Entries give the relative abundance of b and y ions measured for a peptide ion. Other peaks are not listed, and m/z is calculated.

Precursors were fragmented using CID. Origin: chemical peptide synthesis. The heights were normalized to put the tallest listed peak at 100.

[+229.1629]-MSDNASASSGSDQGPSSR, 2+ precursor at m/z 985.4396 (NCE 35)
x=361.211 y=3 = b1;
x=446.236 y=5 = y4;
x=448.243 y=6 = b2;
x=503.257 y=12 = y5;
x=563.270 y=93 = b3;
x=568.252 y=3 = y12 2+;
x=631.316 y=93 = y6;
x=677.313 y=12 = b4;
x=704.308 y=4 = y15 2+;
x=746.343 y=4 = y7;
x=748.350 y=20 = b5;
x=835.382 y=8 = b6;
x=890.396 y=12 = y9;
x=906.419 y=40 = b7;
x=1064.460 y=30 = y11;
x=1080.483 y=8 = b9;
x=1135.497 y=26 = y12;
x=1222.529 y=20 = y13;
x=1224.536 y=11 = b11;
x=1293.567 y=12 = y14;
x=1339.563 y=100 = b12;
x=1407.609 y=92 = y15;
x=1467.622 y=9 = b13;
x=1522.636 y=2 = y16;
x=1524.643 y=4 = b14;
x=1609.668 y=11 = y17;
x=1795.760 y=7 = b17

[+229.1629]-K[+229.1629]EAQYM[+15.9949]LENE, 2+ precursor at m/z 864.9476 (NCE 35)
x=539.818 y=33 = b5 2+;
x=587.428 y=11 = b1;
x=613.336 y=50 = b6 2+;
x=669.878 y=39 = b7 2+;
x=716.471 y=22 = b2;
x=734.400 y=100 = b8 2+;
x=787.508 y=17 = b3;
x=791.421 y=72 = b9 2+;
x=915.566 y=33 = b4;
x=1078.630 y=28 = b5;
x=1225.665 y=11 = b6;
x=1338.749 y=6 = b7

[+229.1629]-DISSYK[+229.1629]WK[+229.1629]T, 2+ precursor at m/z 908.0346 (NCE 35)
x=345.197 y=21 = b1;
x=458.281 y=6 = b2;
x=477.323 y=5 = y2;
x=510.834 y=2 = y4 2+;
x=545.313 y=5 = b3;
x=576.837 y=3 = b6 2+;
x=592.366 y=2 = y5 2+;
x=632.345 y=5 = b4;
x=635.882 y=6 = y6 2+;
x=663.403 y=14 = y3;
x=669.877 y=5 = b7 2+;
x=679.398 y=8 = y7 2+;
x=735.940 y=64 = y8 2+;
x=795.409 y=4 = b5;
x=848.505 y=100 = b8 2+;
x=1020.661 y=10 = y4;
x=1152.667 y=13 = b6;
x=1183.724 y=6 = y5;
x=1270.756 y=7 = y6;
x=1338.746 y=7 = b7;
x=1357.788 y=14 = y7;
x=1470.872 y=8 = y8

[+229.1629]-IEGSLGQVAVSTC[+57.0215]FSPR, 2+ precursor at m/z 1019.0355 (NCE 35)
x=343.254 y=19 = b1;
x=359.204 y=4 = y3;
x=472.297 y=38 = b2;
x=506.272 y=6 = y4;
x=529.318 y=15 = b3;
x=616.350 y=44 = b4;
x=626.311 y=2 = y11 2+;
x=666.303 y=12 = y5;
x=711.364 y=15 = y13 2+;
x=729.434 y=33 = b5;
x=767.350 y=19 = y6;
x=783.391 y=2 = y15 2+;
x=786.456 y=29 = b6;
x=847.912 y=4 = y16 2+;
x=854.383 y=77 = y7;
x=914.514 y=100 = b7;
x=953.451 y=38 = y8;
x=1024.488 y=33 = y9;
x=1084.620 y=58 = b9;
x=1123.556 y=44 = y10;
x=1183.688 y=56 = b10;
x=1251.615 y=21 = y11;
x=1270.720 y=15 = b11;
x=1308.636 y=85 = y12;
x=1371.768 y=4 = b12;
x=1421.721 y=27 = y13;
x=1508.753 y=15 = y14;
x=1531.799 y=4 = b13;
x=1565.774 y=60 = y15;
x=1678.867 y=10 = b14;
x=1694.817 y=42 = y16;
x=1765.899 y=6 = b15;
x=1862.952 y=8 = b16

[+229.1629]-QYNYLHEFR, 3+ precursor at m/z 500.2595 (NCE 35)
x=175.119 y=4 = y1;
x=294.648 y=35 = y4 2+;
x=322.187 y=33 = y2;
x=351.190 y=12 = y5 2+;
x=358.229 y=7 = b1;
x=432.722 y=11 = y6 2+;
x=451.230 y=32 = y3;
x=489.743 y=6 = y7 2+;
x=521.292 y=7 = b2;
x=524.774 y=15 = b6 2+;
x=571.275 y=4 = y8 2+;
x=588.289 y=100 = y4;
x=589.296 y=65 = b7 2+;
x=635.335 y=44 = b3;
x=662.830 y=5 = b8 2+;
x=701.373 y=18 = y5;
x=798.398 y=41 = b4;
x=864.436 y=4 = y6;
x=911.482 y=17 = b5

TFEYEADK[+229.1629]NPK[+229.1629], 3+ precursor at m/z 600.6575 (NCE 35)
x=237.168 y=4 = y2 2+;
x=249.123 y=5 = b2;
x=294.189 y=1 = y3 2+;
x=376.276 y=8 = y1;
x=378.166 y=5 = b3;
x=472.818 y=12 = y4 2+;
x=473.328 y=100 = y2;
x=530.332 y=14 = y5 2+;
x=541.229 y=5 = b4;
x=565.850 y=19 = y6 2+;
x=587.371 y=23 = y3;
x=607.301 y=10 = b8 2+;
x=630.372 y=15 = y7 2+;
x=664.322 y=68 = b9 2+;
x=670.272 y=4 = b5;
x=711.903 y=27 = y8 2+;
x=712.848 y=6 = b10 2+;
x=741.309 y=3 = b6;
x=776.425 y=33 = y9 2+;
x=856.336 y=3 = b7

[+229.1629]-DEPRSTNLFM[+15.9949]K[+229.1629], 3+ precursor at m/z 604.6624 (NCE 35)
x=345.197 y=25 = b1;
x=474.240 y=100 = b2;
x=571.804 y=12 = b8 2+;
x=670.380 y=100 = y3;
x=734.395 y=25 = y10 2+

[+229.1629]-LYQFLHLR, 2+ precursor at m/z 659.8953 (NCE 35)
x=288.203 y=7 = y2;
x=343.254 y=43 = b1;
x=407.240 y=1 = y6 2+;
x=425.262 y=17 = y3;
x=488.772 y=5 = y7 2+;
x=506.318 y=21 = b2;
x=516.297 y=100 = b6 2+;
x=538.346 y=15 = y4;
x=572.839 y=37 = b7 2+;
x=634.376 y=38 = b3;
x=685.414 y=21 = y5;
x=781.445 y=45 = b4;
x=813.473 y=24 = y6;
x=894.529 y=78 = b5;
x=976.536 y=91 = y7;
x=1031.588 y=38 = b6;
x=1144.672 y=32 = b7

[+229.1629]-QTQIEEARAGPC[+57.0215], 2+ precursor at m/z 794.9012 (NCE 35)
x=276.101 y=9 = y2;
x=316.153 y=3 = y6 2+;
x=333.123 y=4 = y3;
x=358.229 y=31 = b1;
x=404.160 y=4 = y4;
x=459.276 y=19 = b2;
x=501.737 y=5 = y9 2+;
x=560.261 y=15 = y5;
x=565.767 y=4 = y10 2+;
x=587.335 y=43 = b3;
x=593.325 y=42 = b8 2+;
x=616.290 y=7 = y11 2+;
x=628.843 y=9 = b9 2+;
x=631.298 y=100 = y6;
x=657.354 y=37 = b10 2+;
x=700.419 y=28 = b4;
x=705.881 y=43 = b11 2+;
x=760.341 y=46 = y7;
x=829.462 y=42 = b5;
x=889.383 y=27 = y8;
x=958.504 y=69 = b6;
x=1002.467 y=22 = y9;
x=1029.541 y=13 = b7;
x=1130.526 y=12 = y10;
x=1185.642 y=2 = b8;
x=1231.574 y=43 = y11;
x=1256.680 y=2 = b9;
x=1313.701 y=3 = b10

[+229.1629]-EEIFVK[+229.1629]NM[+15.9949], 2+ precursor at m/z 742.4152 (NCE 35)
x=280.096 y=2 = y2;
x=359.213 y=6 = b1;
x=442.249 y=1 = y5 2+;
x=488.255 y=17 = b2;
x=563.312 y=1 = y7 2+;
x=601.339 y=17 = b3;
x=602.871 y=24 = b6 2+;
x=637.354 y=8 = y3;
x=659.892 y=100 = b7 2+;
x=736.422 y=2 = y4;
x=748.408 y=5 = b4;
x=847.476 y=9 = b5;
x=883.491 y=7 = y5;
x=996.575 y=7 = y6;
x=1125.618 y=4 = y7;
x=1204.734 y=3 = b6;
x=1318.777 y=3 = b7

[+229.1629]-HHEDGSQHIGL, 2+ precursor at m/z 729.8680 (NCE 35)
x=367.229 y=2 = b1;
x=439.266 y=4 = y4;
x=504.288 y=3 = b2;
x=510.738 y=8 = b7 2+;
x=567.325 y=5 = y5;
x=579.268 y=100 = b8 2+;
x=633.331 y=5 = b3;
x=635.810 y=76 = b9 2+;
x=654.357 y=3 = y6;
x=664.321 y=36 = b10 2+;
x=711.378 y=23 = y7;
x=748.358 y=17 = b4;
x=805.379 y=1 = b5;
x=826.405 y=2 = y8;
x=892.411 y=2 = b6;
x=955.448 y=1 = y9;
x=1020.470 y=15 = b7;
x=1092.507 y=3 = y10;
x=1157.529 y=2 = b8

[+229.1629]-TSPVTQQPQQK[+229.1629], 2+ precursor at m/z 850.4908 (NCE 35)
x=331.218 y=8 = b1;
x=376.276 y=14 = y1;
x=418.250 y=16 = b2;
x=504.334 y=12 = y2;
x=515.303 y=1 = b3;
x=614.371 y=20 = b4;
x=632.393 y=5 = y3;
x=641.869 y=3 = y9 2+;
x=715.419 y=12 = b5;
x=729.446 y=100 = y4;
x=843.477 y=4 = b6;
x=857.504 y=3 = y5;
x=971.536 y=54 = b7;
x=985.563 y=10 = y6;
x=1068.589 y=2 = b8;
x=1086.610 y=20 = y7;
x=1185.679 y=2 = y8;
x=1196.647 y=7 = b9;
x=1282.732 y=29 = y9;
x=1324.706 y=7 = b10;
x=1369.764 y=13 = y10